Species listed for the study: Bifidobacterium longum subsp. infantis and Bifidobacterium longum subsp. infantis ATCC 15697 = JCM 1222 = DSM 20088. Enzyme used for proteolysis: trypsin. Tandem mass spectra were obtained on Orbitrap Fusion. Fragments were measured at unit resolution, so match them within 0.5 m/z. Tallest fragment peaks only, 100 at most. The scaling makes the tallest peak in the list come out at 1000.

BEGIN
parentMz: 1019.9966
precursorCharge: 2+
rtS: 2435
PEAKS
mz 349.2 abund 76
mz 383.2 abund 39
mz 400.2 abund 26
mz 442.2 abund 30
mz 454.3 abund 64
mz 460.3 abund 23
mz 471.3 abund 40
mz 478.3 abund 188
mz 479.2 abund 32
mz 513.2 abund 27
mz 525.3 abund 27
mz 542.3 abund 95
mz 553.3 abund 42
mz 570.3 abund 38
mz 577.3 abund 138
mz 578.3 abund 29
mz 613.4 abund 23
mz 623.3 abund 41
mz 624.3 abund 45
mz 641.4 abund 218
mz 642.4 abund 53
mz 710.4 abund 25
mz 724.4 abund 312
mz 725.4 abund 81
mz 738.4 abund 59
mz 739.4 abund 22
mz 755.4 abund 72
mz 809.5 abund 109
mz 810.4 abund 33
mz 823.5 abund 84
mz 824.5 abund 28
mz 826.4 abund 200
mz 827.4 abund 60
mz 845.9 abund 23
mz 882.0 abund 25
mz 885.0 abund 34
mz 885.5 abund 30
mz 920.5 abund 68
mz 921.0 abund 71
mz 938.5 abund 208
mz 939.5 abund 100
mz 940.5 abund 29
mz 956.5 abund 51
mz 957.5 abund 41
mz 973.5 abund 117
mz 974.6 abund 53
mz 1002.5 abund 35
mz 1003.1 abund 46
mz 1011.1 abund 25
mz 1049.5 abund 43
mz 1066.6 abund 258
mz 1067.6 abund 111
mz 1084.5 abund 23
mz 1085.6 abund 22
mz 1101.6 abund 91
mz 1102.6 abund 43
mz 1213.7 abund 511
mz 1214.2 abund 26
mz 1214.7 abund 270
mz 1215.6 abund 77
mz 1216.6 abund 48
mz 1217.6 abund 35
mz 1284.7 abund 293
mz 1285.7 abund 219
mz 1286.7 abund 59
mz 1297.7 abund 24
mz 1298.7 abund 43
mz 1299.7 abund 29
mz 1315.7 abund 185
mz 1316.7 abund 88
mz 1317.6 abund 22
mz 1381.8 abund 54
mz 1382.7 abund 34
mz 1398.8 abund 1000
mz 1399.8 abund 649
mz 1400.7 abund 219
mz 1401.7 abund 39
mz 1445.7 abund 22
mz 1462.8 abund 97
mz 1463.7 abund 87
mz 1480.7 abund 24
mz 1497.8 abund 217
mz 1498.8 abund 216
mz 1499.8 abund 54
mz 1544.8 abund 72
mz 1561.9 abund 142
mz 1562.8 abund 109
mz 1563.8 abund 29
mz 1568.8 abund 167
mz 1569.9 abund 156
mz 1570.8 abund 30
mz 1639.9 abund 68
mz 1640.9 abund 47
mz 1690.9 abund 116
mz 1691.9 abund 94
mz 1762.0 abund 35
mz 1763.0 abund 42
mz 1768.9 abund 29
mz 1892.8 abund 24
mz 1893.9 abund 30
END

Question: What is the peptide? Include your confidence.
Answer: AQAEAAVNAFQDVFVEAMK [0.99]

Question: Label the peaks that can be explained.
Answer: 349.2 [y3], 383.2 [b4-NH3], 400.2 [b4], 454.3 [b5-NH3], 460.3 [y4-H2O], 471.3 [b5], 478.3 [y4], 479.2 [y4+i], 525.3 [b6-NH3], 542.3 [b6], 577.3 [y5], 578.3 [y5+i], 613.4 [a7], 623.3 [b7-H2O], 624.3 [b7-NH3], 641.4 [b7], 642.4 [b7+i], 724.4 [y6], 725.4 [y6+i], 738.4 [b8-NH3], 739.4 [b8-NH3+i], 755.4 [b8], 809.5 [b9-NH3], 810.4 [b9-NH3+i], 823.5 [y7], 824.5 [y7+i], 826.4 [b9], 827.4 [b9+i], 885.0 [y16^2], 938.5 [y8], 939.5 [y8+i], 956.5 [b10-NH3], 973.5 [b10], 974.6 [b10+i], 1011.1 [prec-H2O^2], 1049.5 [y9-NH3], 1066.6 [y9], 1067.6 [y9+i], 1084.5 [b11-NH3], 1101.6 [b11], 1102.6 [b11+i], 1213.7 [y10], 1216.6 [b12], 1217.6 [b12+i], 1284.7 [y11], 1285.7 [y11+i], 1297.7 [b13-H2O], 1298.7 [b13-NH3], 1299.7 [b13-NH3+i], 1315.7 [b13], 1316.7 [b13+i], 1381.8 [y12-NH3], 1382.7 [y12-NH3+i], 1398.8 [y12], 1399.8 [y12+i], 1445.7 [b14-NH3], 1462.8 [b14], 1463.7 [b14+i], 1480.7 [y13-NH3], 1497.8 [y13], 1498.8 [y13+i], 1544.8 [b15-NH3], 1561.9 [b15], 1562.8 [b15+i], 1568.8 [y14], 1569.9 [y14+i], 1639.9 [y15], 1640.9 [y15+i], 1690.9 [b16], 1691.9 [b16+i], 1762.0 [b17], 1763.0 [b17+i], 1768.9 [y16]